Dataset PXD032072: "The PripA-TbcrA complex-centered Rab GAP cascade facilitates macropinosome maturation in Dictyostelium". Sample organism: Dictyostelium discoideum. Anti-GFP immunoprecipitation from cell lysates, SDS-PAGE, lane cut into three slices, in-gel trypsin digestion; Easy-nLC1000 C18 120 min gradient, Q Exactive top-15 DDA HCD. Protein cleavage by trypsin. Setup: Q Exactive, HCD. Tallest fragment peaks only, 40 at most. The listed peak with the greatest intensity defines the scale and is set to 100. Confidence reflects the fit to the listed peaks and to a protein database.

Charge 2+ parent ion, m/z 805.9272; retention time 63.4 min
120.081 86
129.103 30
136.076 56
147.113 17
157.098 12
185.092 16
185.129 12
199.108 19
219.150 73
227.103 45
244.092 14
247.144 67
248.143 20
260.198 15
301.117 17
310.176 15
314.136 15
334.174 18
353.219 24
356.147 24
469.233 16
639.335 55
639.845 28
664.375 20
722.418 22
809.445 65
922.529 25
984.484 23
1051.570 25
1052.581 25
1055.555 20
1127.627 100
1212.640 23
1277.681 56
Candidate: VFSPEEISSM(+31.99)VLLK (0.85); anything else (0.15)
Formula: C72H119N15O24S | Precursor error: +7.8 ppm | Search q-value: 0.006 | From protein: Heat shock cognate 70 kDa protein 1 (hspB, P36415) | Organism: Dictyostelium discoideum
Labelled peaks: 147.113 = y1 | 260.198 = y2 | 722.418 = y6 | 809.445 = y7 | 922.529 = y8 | 1051.570 = y9 | 1277.681 = y11 | 639.335 = y11(2+) | 247.144 = b2 | 334.174 = b3 | 129.103 = y1-18 | 219.150 = a2 | 157.098 = int. SP-28 | 185.092 = int. SP | 199.108 = int. PE-28 | 227.103 = int. PE | 314.136 = int. SPE | 356.147 = int. PEE | 469.233 = int. PEEI | 120.081 = imm F | 1052.581 = y9 isotope